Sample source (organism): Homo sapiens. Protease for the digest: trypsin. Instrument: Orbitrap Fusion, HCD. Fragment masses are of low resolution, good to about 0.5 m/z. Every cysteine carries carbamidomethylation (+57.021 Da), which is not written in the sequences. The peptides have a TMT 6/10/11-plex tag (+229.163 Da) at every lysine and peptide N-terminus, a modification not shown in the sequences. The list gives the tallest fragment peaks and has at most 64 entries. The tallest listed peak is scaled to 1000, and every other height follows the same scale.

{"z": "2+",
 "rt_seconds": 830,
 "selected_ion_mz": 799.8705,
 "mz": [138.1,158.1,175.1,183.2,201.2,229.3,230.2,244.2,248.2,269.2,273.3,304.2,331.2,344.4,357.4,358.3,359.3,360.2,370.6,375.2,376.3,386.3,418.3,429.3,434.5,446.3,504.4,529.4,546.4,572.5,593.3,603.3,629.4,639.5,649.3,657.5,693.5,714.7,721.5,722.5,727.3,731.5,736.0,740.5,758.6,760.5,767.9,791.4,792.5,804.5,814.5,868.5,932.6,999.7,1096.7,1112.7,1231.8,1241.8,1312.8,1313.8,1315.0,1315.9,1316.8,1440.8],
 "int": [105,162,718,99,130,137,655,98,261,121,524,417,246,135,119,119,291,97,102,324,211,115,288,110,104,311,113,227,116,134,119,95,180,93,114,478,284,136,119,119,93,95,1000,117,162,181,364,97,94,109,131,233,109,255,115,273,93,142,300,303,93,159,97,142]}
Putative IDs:
#1 ESM(ox)QM(ox)QVEAER	99%
PTMs: oxidation on M3 and oxidation on M5; Calculated monoisotopic mass: 1597.7279 Da; Precursor error: -0.9 ppm; Precursor neutral mass: 1597.726 Da
Interpreted peaks:
175.1 y1
304.2 y2
375.2 y3
446.3 b2
359.3 b1
418.3 a2
693.5 a4
331.2 a1
868.5 b5
158.1 y1-17
358.3 y3-17
593.3 b3
721.5 b4
504.4 y4
360.2 b1 isotope
603.3 y5
731.5 y6